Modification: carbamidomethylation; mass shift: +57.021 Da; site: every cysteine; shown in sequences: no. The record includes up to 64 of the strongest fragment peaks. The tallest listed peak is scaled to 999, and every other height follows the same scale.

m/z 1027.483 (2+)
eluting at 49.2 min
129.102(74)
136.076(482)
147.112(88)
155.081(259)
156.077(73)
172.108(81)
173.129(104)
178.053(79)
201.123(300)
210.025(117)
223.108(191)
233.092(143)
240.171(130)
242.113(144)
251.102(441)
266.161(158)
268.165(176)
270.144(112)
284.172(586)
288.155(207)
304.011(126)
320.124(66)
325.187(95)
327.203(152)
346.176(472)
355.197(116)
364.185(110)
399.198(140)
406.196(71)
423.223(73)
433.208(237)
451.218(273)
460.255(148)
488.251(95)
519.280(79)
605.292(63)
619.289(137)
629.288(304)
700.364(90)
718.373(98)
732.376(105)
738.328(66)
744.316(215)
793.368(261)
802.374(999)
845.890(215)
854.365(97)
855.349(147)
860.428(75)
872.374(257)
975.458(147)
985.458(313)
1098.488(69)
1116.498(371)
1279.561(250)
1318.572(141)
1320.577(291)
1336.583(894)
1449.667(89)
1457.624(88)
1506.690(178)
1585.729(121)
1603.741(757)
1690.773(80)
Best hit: YSLSPGIGYMIQDTEDHK
Probability correct: 99%
Modifications: none; Source protein: Inactive protein-arginine deiminase type-6 (PADI6, Q6TGC4)
Labelled peaks: 129.102 y1-H2O, 136.076 immonium Y, 147.112 y1, 155.081 internal-PG, 173.129 internal-SL-CO, 201.123 internal-SL, 223.108 a2, 233.092 b2-H2O, 242.113 internal-SPG, 251.102 b2, 266.161 y2-H2O, 268.165 internal-PGI, 270.144 internal-SLS-H2O, 284.172 y2, 288.155 internal-SLS, 325.187 internal-PGIG, 346.176 b3-H2O, 355.197 internal-LSPG, 364.185 b3, 399.198 y3, 423.223 a4, 433.208 b4-H2O, 451.218 b4, 488.251 internal-PGIGY, 605.292 b6, 619.289 internal-PGIGYM, 629.288 y5, 700.364 b7-H2O, 718.373 b7, 744.316 y6, 793.368 y14-H2O²⁺, 802.374 y14²⁺, 845.890 y15²⁺, 854.365 y7-H2O, 855.349 y7-NH3, 872.374 y7, 985.458 y8, 1098.488 y9-H2O, 1116.498 y9, 1279.561 y10, 1318.572 y11-H2O, 1336.583 y11, 1449.667 y12, 1506.690 y13, 1585.729 y14-H2O, 1603.741 y14, 1690.773 y15

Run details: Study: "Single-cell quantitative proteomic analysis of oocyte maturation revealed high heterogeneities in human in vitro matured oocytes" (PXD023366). The sample analysed here came from Homo sapiens. Recorded for this sample: material: oocyte (single cell); time: metaphase II; treatment: in vivo maturation. Protease: trypsin. The spectra come from Q Exactive HF, and fragmentation was by HCD.